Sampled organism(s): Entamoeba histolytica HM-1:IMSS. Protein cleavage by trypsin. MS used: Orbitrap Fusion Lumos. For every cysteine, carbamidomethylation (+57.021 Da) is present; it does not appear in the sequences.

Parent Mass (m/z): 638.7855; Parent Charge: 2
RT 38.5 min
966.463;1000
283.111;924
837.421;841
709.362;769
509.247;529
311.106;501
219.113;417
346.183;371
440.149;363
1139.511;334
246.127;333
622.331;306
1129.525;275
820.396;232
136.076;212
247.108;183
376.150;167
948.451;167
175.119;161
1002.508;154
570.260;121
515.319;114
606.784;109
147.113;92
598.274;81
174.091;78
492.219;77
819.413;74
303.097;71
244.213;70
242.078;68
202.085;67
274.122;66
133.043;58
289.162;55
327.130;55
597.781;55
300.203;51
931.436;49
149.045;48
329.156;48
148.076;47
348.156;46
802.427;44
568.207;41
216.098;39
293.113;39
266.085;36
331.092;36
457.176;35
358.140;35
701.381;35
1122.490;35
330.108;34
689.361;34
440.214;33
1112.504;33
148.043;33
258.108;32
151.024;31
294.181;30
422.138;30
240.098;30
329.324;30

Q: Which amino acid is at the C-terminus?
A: Arginine, symbol R.

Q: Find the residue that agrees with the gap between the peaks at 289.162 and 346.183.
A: They sit 57.021 apart, and that matches glycine (G) (residue mass 57.021).

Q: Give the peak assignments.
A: imm. Y (136.076); y1 (175.119); int(QS) (216.098); int(EQ-H2O) (240.098); b2-CH4SO (247.108); int(EQ) (258.108); a2 (283.111); y2 (289.162); int(YE) (293.113); b2 (311.106); y3-NH3 (329.156); y3 (346.183); b3-CH4SO (376.150); b3-H2O (422.138); b3 (440.149); y4-NH3 (492.219); y4 (509.247); b4 (568.207); p-CH4SO++ (606.784); y5 (622.331); y6 (709.362); y7-H2O (819.413); y7-NH3 (820.396); y7 (837.421); y8-H2O (948.451); y8 (966.463); y9-NH3 (1112.504); y9 (1129.525)

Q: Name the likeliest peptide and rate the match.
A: M[Oxidation]YEQSLYGNR 0.99